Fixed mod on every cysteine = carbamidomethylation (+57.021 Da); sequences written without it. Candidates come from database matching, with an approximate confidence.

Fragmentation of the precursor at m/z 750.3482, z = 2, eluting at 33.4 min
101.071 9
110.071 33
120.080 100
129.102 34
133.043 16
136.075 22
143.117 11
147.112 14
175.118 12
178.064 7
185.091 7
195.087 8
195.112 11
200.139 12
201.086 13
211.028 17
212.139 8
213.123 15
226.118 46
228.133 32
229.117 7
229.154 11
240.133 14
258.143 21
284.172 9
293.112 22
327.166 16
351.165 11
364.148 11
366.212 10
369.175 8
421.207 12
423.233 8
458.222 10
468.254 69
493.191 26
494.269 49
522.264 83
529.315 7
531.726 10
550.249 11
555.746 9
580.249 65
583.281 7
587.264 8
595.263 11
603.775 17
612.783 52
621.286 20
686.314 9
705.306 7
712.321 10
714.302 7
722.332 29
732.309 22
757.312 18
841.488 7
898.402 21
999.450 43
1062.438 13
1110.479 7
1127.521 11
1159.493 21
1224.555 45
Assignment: GAFPQTWEDPSHK
Reliability: 99%
Molecular formula: C68H94N18O21 | Theoretical neutral mass: 1498.6841 Da | From protein: Inorganic pyrophosphatase (LOC116288228, A0A6P8HE66) | Residues: 133-145
Interpreted peaks:
101.071 9 a2
110.071 33 imm H
120.080 100 imm F
129.102 34 y1-H2O
133.043 16 ?
136.075 22 ?
143.117 11 ?
147.112 14 y1
175.118 12 ?
178.064 7 ?
185.091 7 ?
195.087 8 ?
195.112 11 ?
200.139 12 ?
201.086 13 ?
211.028 17 ?
212.139 8 ?
213.123 15 ?
226.118 46 ?
228.133 32 ?
229.117 7 ?
229.154 11 ?
240.133 14 ?
258.143 21 ?
284.172 9 y2
293.112 22 ?
327.166 16 int(PQT)
351.165 11 ?
364.148 11 ?
366.212 10 ?
369.175 8 ?
421.207 12 ?
423.233 8 ?
458.222 10 ?
468.254 69 y4
493.191 26 ?
494.269 49 ?
522.264 83 ?
529.315 7 ?
531.726 10 ?
550.249 11 ?
555.746 9 y9-NH3 2+
580.249 65 ?
583.281 7 y5
587.264 8 ?
595.263 11 ?
603.775 17 y10-H2O 2+
612.783 52 y10 2+
621.286 20 ?
686.314 9 y11 2+
705.306 7 ?
712.321 10 y6
714.302 7 ?
722.332 29 ?
732.309 22 ?
757.312 18 int(PQTWED)
841.488 7 ?
898.402 21 y7
999.450 43 y8
1062.438 13 ?
1110.479 7 y9-NH3
1127.521 11 ?
1159.493 21 ?
1224.555 45 y10

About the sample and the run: The material is from Actinia fragacea. Experimental condition: extract: SDT buffer protein extract, trypsin digest. Digested with trypsin. Spectrometer: Q Exactive HF.